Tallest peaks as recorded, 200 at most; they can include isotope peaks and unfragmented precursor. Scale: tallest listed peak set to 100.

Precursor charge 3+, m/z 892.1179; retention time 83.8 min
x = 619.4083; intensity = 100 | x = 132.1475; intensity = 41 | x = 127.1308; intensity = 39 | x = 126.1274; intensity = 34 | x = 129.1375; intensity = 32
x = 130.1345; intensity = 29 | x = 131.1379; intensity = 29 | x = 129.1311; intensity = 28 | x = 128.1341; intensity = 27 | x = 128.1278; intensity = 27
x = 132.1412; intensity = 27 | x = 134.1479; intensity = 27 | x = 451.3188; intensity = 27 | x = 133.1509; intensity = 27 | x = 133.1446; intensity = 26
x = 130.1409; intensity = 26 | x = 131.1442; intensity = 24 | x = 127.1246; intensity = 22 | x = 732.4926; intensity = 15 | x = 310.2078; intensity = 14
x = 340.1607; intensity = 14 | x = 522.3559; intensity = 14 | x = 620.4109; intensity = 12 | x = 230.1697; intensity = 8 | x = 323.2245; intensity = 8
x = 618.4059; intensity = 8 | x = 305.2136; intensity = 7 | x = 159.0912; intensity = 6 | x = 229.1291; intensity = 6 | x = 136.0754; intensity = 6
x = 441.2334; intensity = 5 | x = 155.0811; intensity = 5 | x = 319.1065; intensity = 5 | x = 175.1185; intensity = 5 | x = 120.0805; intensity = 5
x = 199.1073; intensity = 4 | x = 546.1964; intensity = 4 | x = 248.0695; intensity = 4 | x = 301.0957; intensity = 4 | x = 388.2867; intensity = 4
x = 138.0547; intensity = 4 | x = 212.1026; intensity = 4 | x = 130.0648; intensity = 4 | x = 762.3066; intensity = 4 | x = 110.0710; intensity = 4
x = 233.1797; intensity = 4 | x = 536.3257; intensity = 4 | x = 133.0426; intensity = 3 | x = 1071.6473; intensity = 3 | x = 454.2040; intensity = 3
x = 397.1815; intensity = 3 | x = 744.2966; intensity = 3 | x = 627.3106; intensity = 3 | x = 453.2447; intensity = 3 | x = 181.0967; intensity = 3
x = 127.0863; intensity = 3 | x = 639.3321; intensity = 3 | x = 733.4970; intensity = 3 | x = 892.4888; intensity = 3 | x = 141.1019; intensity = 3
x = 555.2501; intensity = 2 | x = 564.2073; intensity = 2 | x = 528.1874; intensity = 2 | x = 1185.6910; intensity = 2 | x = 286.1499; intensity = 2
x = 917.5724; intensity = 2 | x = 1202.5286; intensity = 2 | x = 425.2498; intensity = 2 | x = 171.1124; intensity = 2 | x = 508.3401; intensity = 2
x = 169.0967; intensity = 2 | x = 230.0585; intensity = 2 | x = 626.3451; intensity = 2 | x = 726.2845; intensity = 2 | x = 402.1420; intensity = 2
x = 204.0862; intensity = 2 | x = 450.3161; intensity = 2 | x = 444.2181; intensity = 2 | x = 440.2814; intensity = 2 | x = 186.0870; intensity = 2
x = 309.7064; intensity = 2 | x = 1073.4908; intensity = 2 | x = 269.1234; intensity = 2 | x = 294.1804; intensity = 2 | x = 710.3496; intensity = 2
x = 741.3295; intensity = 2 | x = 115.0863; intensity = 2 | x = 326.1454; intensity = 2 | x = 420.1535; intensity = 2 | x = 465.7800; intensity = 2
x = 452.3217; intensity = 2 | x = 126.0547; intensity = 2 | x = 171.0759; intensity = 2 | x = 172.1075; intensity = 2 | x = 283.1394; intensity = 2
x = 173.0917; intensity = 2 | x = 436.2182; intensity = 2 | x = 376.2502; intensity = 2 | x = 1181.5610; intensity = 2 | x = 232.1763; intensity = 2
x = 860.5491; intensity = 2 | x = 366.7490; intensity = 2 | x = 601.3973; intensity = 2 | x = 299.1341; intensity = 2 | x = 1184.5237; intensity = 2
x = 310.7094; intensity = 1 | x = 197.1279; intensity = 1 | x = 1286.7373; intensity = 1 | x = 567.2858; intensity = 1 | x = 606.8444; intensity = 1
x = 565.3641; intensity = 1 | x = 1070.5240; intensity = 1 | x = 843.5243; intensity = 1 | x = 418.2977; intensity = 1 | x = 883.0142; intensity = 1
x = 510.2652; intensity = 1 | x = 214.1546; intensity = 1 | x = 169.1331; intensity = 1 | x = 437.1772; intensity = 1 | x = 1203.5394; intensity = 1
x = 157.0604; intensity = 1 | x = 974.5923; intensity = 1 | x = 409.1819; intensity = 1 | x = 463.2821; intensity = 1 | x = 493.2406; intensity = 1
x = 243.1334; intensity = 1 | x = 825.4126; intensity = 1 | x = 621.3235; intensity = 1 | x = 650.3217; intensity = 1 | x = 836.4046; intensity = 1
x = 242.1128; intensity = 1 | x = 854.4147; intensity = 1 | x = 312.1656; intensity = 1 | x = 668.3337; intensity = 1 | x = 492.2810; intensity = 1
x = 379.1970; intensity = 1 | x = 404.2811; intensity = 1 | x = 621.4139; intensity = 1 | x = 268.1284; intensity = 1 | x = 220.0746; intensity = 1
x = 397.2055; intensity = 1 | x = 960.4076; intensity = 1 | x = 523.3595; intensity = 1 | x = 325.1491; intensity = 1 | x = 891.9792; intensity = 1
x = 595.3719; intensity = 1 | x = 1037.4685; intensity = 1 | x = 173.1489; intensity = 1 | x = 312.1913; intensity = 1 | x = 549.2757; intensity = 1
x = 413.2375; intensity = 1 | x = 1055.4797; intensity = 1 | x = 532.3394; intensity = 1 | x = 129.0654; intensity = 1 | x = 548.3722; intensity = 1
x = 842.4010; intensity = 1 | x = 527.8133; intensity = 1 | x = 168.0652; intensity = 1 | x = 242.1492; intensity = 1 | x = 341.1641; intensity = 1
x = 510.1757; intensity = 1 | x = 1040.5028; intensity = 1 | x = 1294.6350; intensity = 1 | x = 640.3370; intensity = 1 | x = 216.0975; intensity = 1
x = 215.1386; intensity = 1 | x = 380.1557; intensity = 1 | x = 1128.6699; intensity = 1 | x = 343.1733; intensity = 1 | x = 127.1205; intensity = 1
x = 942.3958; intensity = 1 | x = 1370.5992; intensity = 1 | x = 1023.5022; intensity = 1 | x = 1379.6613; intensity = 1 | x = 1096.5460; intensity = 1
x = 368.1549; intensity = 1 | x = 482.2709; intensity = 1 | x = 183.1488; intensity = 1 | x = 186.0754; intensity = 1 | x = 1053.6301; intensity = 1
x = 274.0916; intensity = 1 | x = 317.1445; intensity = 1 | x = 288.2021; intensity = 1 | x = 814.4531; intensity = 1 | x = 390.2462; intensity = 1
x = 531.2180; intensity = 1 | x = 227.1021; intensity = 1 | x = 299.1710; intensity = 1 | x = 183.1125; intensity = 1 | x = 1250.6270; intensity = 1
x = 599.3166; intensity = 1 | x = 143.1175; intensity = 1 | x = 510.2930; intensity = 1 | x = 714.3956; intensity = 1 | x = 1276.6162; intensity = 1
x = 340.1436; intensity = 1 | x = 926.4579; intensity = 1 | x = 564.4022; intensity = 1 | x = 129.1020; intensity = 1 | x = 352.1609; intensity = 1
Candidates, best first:
#1 C(+57.02)SATGSPTPTLEWTGGPGGQLPAK(+304.21), probability 99%
Modifications: carbamidomethylation on C1 and a TMTpro tag on K24
Formula: C110[13C]7H185N29[15N]2O38S
Calculated monoisotopic mass: 2673.3393 Da
Explained intensity: 81%
Source protein: Basement membrane-specific heparan sulfate proteoglycan core protein (HSPG2, P98160)
Protein positions: 1887-1910
Observed mass: 2673.332 Da
Residues the ladder does not order: C1-S2, G5-S6, P7-T8, P9-T10
Labelled peaks:
reporter	126.1274
internal GP-CO	127.0863
reporter	127.1205
reporter	127.1246
reporter	127.1308
reporter	128.1278
reporter	128.1341
reporter	129.1311
reporter	129.1375
reporter	130.1345
reporter	130.1409
reporter	131.1379
reporter	131.1442
reporter	132.1412
reporter	132.1475
Imm-C(cam)	133.0426
reporter	133.1446
reporter	133.1509
reporter	134.1479
internal PA-CO	141.1019
internal GP	155.0811
Imm-W	159.0912
internal PA	169.0967
internal PT-CO	171.1124
internal AT	173.0917
internal PT-H2O	181.0967
internal GQ	186.0870
internal TL-H2O	197.1279
internal PT	199.1073
internal GGP	212.1026
internal QL-CO	214.1546
internal TL	215.1386
internal TGG	216.0975
a2	220.0746
b2-H2O	230.0585
internal GSP	242.1128
internal QL	242.1492
internal LE	243.1334
b2	248.0695
internal GGPG	269.1234
internal PTL-H2O	294.1804
internal GQL	299.1710
b3-H2O	301.0957
cleaved tag	305.2136
y3^2	310.2078
y3^2 iso1	310.7094
internal PTL	312.1913
internal SATG	317.1445
b3	319.1065
internal PGGQ	340.1607
internal PGGQ iso1	341.1641
y4^2	366.7490
internal PTPT	397.2055
b4-H2O	402.1420
internal TPTL	413.2375
b4	420.1535
internal PTLE	441.2334
y1	451.3188
y1 iso1	452.3217
internal PGGQL	453.2447
internal PTPTL	510.2930
y2	522.3559
y2 iso1	523.3595
y8-NH3^2	527.8133
y8^2	536.3257
b6-H2O	546.1964
b6	564.2073
y3-H2O	601.3973
y3	619.4083
y3 iso1	620.4109
y3 iso2	621.4139
internal PTLEW	627.3106
internal PTPTLE	639.3321
internal PTPTLE iso1	640.3370
y4	732.4926
y4 iso1	733.4970
b8-H2O	744.2966
b8	762.3066
y5-NH3	843.5243
y5	860.5491
y6	917.5724
b10-H2O	942.3958
b10	960.4076
y7	974.5923
b11-H2O	1055.4797
y8	1071.6473
b11	1073.4908
y9	1128.6699
b12-H2O	1184.5237
y10	1185.6910
b12	1202.5286
b12 iso1	1203.5394
y11	1286.7373
b13-H2O	1370.5992

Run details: The sample was taken from Homo sapiens. The peptides result from digestion with trypsin. Instrument and fragmentation method: Orbitrap Exploris 480, HCD.